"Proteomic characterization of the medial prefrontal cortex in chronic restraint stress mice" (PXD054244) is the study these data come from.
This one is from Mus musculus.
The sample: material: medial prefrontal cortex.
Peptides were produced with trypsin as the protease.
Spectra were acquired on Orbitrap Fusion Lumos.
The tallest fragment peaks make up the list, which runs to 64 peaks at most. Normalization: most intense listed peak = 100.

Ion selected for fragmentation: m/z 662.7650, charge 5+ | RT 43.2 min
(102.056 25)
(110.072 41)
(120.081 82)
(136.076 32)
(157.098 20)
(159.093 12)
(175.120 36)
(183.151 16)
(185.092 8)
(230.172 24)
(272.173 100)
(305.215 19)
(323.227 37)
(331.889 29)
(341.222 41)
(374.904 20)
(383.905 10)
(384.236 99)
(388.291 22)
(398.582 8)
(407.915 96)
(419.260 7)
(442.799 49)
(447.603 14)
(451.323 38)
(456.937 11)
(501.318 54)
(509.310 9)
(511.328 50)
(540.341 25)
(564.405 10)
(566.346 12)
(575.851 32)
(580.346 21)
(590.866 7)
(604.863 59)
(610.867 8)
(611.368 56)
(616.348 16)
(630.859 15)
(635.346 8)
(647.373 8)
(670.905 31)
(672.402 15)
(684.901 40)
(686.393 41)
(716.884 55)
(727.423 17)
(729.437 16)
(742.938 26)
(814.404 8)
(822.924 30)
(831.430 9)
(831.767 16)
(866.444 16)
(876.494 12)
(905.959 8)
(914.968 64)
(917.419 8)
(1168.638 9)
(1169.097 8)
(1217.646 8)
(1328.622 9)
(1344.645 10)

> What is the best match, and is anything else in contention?
[+304.2071]-K[+304.2071]FHEAFIPSPDGDRDIFIDGVVAR
Match confidence: 0.99

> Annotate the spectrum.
[(102.056, "immonium E"), (110.072, "immonium H"), (120.081, "immonium F"), (157.098, "internal GV"), (175.120, "y1"), (185.092, "internal PS"), (305.215, "intact tag"), (341.222, "b3³⁺"), (384.236, "b4³⁺"), (407.915, "b5³⁺"), (442.799, "b2²⁺"), (456.937, "b6³⁺"), (501.318, "y5"), (511.328, "b3²⁺"), (575.851, "b4²⁺"), (611.368, "b5²⁺"), (616.348, "y6"), (630.859, "y11²⁺"), (684.901, "b6²⁺"), (716.884, "y13²⁺"), (814.404, "y15-NH3²⁺"), (822.924, "y15²⁺"), (866.444, "y16²⁺"), (876.494, "y8"), (905.959, "y17-H2O²⁺"), (914.968, "y17²⁺")]

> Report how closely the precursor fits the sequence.
Calculation gives m/z 662.7633, hence an error of +2.5 ppm.

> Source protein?
DIS3-like exonuclease 2 (Dis3l2, Q8CI75), residues 79 to 102.